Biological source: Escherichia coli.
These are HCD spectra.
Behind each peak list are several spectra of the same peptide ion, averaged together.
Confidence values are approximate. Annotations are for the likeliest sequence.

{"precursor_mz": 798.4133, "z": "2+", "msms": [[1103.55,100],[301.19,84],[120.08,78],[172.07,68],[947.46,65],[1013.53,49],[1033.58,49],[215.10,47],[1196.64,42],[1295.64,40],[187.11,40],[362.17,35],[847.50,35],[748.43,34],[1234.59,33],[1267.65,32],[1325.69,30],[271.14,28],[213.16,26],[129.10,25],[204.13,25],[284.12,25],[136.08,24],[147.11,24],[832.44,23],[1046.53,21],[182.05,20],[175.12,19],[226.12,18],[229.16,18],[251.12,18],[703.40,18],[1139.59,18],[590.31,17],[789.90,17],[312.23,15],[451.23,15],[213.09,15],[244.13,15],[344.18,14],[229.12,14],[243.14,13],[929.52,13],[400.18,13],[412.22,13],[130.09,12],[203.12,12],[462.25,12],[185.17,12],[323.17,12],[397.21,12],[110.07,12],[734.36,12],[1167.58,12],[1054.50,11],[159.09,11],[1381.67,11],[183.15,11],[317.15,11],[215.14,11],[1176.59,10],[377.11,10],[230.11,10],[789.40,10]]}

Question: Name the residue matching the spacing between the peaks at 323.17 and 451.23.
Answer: The spacing comes out at 128.06. That corresponds to glutamine (Q), residue mass 128.06.

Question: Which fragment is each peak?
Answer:
| m/z | ion |
|---|---|
| 226.12 | y2 |
| 323.17 | y3 |
| 451.23 | y4 |
| 748.43 | y7 |
| 847.50 | y8 |
| 1033.58 | y9 |
| 1196.64 | y10 |
| 1325.69 | y11 |
| 172.07 | b2 |
| 271.14 | b3 |
| 400.18 | b4 |
| 590.31 | y10-NH3(2+) |
| 243.14 | a3 |
| 789.40 | parent-H2O(2+) |
| 789.90 | parent-NH3(2+) |
| 136.08 | immonium Y |
| 159.09 | immonium W |

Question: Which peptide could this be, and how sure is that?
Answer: {"GNVEYWVALIQPGK with a sodium ion in place of a proton (+21.982 Da) (unlocalised)": "99%"}

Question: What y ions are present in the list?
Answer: y2, y3, y4, y7, y8, y9, y10 and y11.

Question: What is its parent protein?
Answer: Large ribosomal subunit protein uL16 (rplP, P0ADY7), residues 87 to 100.

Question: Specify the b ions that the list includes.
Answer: b2, b3 and b4.

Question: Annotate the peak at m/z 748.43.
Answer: m/z 748.43: y7, the last 7 residues (ALIQPGK), charge 1+.